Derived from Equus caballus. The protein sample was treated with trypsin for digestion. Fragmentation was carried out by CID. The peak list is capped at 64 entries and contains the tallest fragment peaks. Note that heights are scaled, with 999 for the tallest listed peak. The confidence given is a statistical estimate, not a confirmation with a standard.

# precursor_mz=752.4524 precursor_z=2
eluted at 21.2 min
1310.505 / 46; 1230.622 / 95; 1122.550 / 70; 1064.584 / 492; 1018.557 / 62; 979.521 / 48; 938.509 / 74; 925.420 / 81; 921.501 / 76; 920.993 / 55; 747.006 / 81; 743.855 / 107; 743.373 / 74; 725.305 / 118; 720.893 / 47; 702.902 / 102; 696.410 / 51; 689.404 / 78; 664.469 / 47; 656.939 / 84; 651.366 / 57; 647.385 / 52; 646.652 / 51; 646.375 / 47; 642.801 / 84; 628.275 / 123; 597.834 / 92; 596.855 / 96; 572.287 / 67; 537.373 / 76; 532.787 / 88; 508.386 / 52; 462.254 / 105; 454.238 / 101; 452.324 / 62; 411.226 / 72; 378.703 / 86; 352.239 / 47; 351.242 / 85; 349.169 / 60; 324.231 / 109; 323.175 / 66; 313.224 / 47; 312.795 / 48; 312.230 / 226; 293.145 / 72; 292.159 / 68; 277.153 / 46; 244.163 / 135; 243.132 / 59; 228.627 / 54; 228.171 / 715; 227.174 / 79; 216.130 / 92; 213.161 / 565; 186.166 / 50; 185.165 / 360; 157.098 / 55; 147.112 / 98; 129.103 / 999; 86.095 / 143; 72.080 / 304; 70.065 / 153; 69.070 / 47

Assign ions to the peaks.
147.11 is y1 +K, 411.23 is y3 +TY, 628.28 is y5 +GC(cam), 1064.58 is y9, 532.79 is y9 2+, 646.38 is y11 2+ +VK, 213.16 is b2 +VI, 312.23 is b3 +V, 537.37 is b5 +KP, 129.10 is y1-H2O, 293.15 is y2-NH3, 185.17 is a2, 324.23 is internal-PLL, 452.32 is internal-KPLL, 70.07 is immonium P, 72.08 is immonium V, 86.10 is immonium L/I

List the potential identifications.
#1 VIVKPLLLGC(cam)TYK, very high, 99%